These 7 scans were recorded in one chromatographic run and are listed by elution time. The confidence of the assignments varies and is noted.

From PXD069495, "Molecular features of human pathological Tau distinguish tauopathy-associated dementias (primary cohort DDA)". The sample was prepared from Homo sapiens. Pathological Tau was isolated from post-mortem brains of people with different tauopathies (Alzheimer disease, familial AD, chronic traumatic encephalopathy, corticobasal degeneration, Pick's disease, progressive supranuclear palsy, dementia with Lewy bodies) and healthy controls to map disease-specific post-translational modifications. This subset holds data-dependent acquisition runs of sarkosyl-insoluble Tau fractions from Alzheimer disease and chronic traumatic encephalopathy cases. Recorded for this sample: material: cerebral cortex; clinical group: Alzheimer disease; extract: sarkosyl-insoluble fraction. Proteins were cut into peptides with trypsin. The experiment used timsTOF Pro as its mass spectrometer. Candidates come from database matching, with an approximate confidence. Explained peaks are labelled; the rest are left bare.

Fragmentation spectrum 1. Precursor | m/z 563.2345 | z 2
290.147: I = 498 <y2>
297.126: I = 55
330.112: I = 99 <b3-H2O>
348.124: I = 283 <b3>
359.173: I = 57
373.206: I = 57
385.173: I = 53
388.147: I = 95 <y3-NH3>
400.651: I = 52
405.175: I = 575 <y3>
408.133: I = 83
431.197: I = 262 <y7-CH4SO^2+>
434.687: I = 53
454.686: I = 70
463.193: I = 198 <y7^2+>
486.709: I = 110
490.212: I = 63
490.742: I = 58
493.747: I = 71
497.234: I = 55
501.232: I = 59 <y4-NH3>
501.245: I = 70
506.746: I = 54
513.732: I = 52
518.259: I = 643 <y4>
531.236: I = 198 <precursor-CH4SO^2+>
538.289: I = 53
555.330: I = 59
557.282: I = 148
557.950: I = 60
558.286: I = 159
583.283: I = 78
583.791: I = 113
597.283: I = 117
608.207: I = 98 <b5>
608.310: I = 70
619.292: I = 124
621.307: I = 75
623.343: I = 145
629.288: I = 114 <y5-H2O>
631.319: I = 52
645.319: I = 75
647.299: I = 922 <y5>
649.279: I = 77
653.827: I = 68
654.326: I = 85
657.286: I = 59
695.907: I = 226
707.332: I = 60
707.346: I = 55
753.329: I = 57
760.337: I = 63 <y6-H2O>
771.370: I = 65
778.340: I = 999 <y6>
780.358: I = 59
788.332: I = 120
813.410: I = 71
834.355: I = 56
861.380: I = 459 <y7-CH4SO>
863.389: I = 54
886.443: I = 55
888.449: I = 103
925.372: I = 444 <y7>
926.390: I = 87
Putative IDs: {"AEM[+15.9949]MELN[+0.9840]DR": "99%"}
Modifications: oxidation on M3 and deamidation on N7; Calculated monoisotopic mass: 1124.4478 Da; Precursor error: +5.9 ppm; Bonds covered: 6 of 8; Measured neutral mass: 1124.454 Da

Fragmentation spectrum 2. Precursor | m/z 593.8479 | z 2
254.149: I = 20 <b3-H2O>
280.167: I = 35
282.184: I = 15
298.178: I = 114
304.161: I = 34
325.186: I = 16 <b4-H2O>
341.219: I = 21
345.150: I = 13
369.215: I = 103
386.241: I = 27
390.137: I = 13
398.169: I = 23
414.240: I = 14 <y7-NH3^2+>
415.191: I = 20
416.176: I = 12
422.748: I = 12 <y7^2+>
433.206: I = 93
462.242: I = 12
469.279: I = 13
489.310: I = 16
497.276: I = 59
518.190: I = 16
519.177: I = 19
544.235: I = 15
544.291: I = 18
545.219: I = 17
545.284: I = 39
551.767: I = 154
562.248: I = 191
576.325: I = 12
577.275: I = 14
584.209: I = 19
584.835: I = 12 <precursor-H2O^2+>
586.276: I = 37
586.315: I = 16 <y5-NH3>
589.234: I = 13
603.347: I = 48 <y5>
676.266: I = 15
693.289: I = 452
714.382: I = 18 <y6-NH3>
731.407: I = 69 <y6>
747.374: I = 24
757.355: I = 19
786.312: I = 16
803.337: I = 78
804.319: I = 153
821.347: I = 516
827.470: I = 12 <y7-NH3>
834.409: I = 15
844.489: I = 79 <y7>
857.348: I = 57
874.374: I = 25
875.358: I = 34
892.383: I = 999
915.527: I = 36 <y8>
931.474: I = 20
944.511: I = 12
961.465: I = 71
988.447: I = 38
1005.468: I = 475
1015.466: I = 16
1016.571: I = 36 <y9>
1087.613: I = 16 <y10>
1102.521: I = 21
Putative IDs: {"VATALQNLQTK": "90%"}
Modifications: none; Calculated monoisotopic mass: 1185.6717 Da; Precursor error: +8.0 ppm; Bonds covered: 6 of 10; Measured neutral mass: 1185.681 Da

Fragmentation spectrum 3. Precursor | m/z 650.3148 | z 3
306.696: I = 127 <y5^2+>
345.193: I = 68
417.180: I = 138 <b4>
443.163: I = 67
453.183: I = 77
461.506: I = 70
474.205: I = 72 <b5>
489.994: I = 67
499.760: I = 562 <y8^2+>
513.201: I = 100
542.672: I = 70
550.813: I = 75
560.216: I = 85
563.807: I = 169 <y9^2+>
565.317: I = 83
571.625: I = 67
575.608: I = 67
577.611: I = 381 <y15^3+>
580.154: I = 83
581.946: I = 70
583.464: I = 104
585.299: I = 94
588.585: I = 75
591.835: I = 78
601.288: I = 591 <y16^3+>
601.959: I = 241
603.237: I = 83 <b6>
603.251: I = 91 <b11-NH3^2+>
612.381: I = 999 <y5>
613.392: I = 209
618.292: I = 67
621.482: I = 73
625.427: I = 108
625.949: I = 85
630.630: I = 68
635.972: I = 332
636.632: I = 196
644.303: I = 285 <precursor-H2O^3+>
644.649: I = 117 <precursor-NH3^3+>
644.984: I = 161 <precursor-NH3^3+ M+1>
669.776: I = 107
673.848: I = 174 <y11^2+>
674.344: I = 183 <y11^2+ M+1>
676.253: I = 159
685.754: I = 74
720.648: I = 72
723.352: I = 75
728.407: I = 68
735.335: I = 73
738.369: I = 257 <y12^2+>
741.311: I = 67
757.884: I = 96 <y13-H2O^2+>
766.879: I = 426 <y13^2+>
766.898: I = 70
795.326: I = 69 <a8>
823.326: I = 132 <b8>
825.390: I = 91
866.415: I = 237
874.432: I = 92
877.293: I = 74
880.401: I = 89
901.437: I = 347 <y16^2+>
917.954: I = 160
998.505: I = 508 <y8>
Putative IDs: {"FAT[-18.0106]DGEGYKPC[+71.0371]DPQVIR": "25%", "FATD[-18.0106]GEGYKPC[+71.0371]DPQVIR": "15%"}
Measured neutral mass: 1947.923 Da

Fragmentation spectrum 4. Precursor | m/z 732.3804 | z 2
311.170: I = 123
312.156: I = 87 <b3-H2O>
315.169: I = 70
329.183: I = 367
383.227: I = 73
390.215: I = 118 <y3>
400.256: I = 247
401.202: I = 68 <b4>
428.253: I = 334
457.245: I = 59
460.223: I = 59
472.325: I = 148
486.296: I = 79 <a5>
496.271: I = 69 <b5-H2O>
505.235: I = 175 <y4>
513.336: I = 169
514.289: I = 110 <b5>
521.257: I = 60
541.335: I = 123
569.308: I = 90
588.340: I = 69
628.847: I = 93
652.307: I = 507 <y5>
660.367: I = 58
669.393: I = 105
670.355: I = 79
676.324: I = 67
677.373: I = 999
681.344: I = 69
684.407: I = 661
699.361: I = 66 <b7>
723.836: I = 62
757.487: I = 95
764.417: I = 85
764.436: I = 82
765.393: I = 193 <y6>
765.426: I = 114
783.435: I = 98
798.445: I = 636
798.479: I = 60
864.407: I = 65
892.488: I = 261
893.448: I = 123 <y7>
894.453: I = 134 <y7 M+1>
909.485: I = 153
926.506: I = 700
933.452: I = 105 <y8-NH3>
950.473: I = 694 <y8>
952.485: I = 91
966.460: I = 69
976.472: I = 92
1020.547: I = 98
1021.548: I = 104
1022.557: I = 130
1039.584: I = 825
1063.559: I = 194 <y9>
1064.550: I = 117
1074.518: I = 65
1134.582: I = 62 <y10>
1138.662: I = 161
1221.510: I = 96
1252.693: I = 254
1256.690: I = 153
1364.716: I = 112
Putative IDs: {"LSEALGQIFDSQR": "99%"}
Modifications: none; Calculated monoisotopic mass: 1462.7416 Da; Precursor error: +3.2 ppm; Bonds covered: 8 of 12; Measured neutral mass: 1462.746 Da

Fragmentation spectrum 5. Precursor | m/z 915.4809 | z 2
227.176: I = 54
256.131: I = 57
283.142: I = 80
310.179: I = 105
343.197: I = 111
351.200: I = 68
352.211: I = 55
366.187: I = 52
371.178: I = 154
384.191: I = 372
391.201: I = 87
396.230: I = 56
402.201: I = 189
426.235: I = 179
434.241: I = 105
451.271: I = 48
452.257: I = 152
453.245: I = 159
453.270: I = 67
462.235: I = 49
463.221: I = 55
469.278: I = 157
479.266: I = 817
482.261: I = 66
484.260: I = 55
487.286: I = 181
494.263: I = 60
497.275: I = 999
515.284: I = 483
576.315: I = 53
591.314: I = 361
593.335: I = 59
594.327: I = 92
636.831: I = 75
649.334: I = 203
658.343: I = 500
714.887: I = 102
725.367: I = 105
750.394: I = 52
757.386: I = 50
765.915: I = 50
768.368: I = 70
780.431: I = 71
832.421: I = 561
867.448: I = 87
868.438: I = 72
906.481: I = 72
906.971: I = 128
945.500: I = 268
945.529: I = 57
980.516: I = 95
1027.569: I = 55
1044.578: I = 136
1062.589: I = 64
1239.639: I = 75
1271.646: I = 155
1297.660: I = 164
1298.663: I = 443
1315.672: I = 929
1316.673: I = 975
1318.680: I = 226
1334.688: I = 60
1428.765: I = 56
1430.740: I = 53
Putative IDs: no reliable match
Measured neutral mass: 1828.947 Da

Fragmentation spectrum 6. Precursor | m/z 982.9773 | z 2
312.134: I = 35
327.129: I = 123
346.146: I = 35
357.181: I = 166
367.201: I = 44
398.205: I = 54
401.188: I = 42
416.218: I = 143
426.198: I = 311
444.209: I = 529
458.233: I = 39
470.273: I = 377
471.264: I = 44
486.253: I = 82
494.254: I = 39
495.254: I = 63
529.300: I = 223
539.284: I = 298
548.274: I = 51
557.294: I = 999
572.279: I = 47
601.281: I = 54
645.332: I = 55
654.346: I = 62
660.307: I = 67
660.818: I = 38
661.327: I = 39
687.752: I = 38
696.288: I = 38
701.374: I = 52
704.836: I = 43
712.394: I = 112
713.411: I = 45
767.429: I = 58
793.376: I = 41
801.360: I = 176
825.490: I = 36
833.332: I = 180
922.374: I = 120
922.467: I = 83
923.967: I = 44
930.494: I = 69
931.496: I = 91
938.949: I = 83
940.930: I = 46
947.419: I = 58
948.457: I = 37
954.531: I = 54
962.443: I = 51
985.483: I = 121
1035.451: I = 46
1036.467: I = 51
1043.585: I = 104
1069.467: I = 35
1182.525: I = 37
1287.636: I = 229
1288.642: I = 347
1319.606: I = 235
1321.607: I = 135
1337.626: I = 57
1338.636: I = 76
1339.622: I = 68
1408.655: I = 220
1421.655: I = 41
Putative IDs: unknown
Measured neutral mass: 1963.940 Da

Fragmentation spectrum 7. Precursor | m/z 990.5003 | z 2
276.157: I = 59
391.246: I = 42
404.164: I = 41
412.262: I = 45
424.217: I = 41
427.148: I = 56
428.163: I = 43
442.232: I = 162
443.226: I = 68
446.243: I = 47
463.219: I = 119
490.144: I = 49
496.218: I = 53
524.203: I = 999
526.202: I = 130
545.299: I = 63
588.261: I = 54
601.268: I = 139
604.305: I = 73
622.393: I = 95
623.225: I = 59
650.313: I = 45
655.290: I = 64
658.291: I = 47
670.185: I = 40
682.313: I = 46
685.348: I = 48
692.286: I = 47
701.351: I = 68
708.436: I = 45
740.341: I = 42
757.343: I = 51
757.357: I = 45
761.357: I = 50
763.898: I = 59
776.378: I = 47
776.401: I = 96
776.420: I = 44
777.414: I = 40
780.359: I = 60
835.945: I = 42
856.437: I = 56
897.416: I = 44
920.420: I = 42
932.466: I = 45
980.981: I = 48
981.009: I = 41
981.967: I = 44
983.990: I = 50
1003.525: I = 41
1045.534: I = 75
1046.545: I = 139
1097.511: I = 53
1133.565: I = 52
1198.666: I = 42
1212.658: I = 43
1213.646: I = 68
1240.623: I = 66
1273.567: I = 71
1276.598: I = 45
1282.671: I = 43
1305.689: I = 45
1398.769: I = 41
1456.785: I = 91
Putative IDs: unidentified
Measured neutral mass: 1978.986 Da